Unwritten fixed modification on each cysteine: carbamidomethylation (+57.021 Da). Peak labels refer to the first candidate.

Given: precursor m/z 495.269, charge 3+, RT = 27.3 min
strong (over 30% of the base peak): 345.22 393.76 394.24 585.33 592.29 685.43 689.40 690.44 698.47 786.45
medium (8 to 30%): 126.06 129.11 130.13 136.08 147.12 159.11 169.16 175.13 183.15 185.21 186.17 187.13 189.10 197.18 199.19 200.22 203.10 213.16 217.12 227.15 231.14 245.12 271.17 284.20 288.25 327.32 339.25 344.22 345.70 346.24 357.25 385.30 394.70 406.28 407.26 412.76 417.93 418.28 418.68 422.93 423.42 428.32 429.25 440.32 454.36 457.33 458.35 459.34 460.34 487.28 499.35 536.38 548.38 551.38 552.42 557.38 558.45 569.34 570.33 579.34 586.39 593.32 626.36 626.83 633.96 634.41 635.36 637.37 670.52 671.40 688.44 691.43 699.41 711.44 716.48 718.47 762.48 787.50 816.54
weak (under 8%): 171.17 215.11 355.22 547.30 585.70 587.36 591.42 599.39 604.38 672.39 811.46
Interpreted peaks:
- y7++, 393.76
- y6, 689.40
- b6, 698.47
- y6++, 345.22
- y5, 592.29
- y7, 786.45
- y6 isotope, 690.44
- b5, 585.33
- y4, 406.28
- b6 isotope, 699.41
- y1, 175.13
- y7 isotope, 787.50
- W immonium, 159.11
- y5 isotope, 593.32
- b3, 357.25
- y4 isotope, 407.26
- b3-H2O, 339.25
Call: KIDEVIPPWGSSR - 99%
Modified residues: none; Explained intensity: 36%; Backbone bonds with an ion: 7 of 12; Protein: 4-hydroxybutyrate--CoA ligase [ADP-forming] (Nmar_0206, A9A1Y1); Organism: Nitrosopumilus maritimus; Precursor neutral mass: 1482.785 Da

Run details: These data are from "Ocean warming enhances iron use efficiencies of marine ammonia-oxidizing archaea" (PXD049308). Sample from Nitrosopumilus maritimus SCM1. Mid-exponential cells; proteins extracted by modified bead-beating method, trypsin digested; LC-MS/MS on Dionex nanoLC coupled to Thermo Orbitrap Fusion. Sample details: strain: SCM1; material: whole cells; medium: trace metal clean medium with 1 mM ammonia. Digestion enzyme: trypsin. Measurements were performed with Orbitrap Fusion as the instrument. Fragment m/z values are accurate only to about 0.5.